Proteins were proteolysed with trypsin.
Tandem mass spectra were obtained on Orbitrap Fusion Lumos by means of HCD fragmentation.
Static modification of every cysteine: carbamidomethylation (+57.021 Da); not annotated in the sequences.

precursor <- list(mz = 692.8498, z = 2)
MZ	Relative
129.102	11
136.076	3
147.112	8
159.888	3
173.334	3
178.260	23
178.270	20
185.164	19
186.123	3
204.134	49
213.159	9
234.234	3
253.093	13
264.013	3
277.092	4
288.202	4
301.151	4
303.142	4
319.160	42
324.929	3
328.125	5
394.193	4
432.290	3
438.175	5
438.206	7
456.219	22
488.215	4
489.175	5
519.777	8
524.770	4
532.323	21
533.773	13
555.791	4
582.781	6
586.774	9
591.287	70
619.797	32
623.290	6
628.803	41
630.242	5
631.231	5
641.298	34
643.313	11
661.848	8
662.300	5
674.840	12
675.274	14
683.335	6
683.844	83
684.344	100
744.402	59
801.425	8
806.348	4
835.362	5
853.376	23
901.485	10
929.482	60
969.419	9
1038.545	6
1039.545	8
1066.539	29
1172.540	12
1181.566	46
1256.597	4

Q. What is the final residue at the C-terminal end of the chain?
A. Lysine, symbol K.

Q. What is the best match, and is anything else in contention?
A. VLYRPDGQHDGK (confidence 0.99)

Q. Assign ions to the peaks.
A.
684.344 parent-H2O 2+ isotope
683.844 parent-H2O 2+
591.287 b10 2+
929.482 b8
744.402 b6
204.134 y2
1181.566 b10
319.160 y3
641.298 y6
619.797 b11 2+
1066.539 b9
853.376 y8
456.219 y4
532.323 b4
185.164 a2
253.093 int(HD)
533.773 b9 2+
1172.540 y10
129.102 y1-H2O
643.313 y11 2+
901.485 a8
586.774 y10 2+
213.159 b2
147.112 y1
801.425 b7
438.206 y4-H2O
623.290 y6-H2O
1038.545 a9
835.362 y8-H2O
438.175 int(DGQH)
524.770 b9-H2O 2+
301.151 y3-H2O
186.123 y2-H2O
136.076 Imm-Y

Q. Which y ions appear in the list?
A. y1, y2, y3, y4, y6, y8, y10 and y11.

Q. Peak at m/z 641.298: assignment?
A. The signal at m/z 641.298 is annotated y6: the last 6 residues (GQHDGK), charge 1+.